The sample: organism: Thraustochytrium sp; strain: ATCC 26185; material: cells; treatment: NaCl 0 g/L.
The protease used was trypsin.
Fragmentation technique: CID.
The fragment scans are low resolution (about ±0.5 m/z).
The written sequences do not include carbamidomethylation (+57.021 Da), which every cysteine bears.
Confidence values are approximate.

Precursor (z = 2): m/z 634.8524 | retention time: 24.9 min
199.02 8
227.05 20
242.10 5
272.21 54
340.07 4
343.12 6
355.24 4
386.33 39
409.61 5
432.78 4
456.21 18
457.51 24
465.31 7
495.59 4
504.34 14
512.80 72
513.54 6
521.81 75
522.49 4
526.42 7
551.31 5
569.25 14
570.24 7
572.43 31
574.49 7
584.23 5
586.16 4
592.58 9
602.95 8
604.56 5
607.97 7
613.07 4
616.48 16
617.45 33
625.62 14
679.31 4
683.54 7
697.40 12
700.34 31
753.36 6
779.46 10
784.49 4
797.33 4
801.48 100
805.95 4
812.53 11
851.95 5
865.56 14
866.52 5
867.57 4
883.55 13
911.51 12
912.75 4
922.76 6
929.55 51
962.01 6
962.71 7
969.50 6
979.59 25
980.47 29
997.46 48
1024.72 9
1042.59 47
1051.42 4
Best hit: LIIQTQDANPR, 0.99
Elemental formula: C54H93N17O18
Monoisotopic mass: 1267.6884 Da
Precursor mass error: +1.4 ppm
Neutral mass: 1267.690 Da
Order taken from the database: P10-R11
Interpreted peaks: 801.48 y7; 521.81 y9²⁺; 272.21 y2; 929.55 y8; 997.46 b9; 1042.59 y9; 386.33 y3; 572.43 y5; 700.34 y6; 980.47 b9-NH3; 979.59 b9-H2O; 457.51 y4; 227.05 b2; 569.25 b5; 865.56 b8-H2O; 883.55 b8; 697.40 b6; 911.51 y8-H2O; 812.53 b7; 1024.72 y9-H2O; 465.31 y8²⁺; 551.31 b5-H2O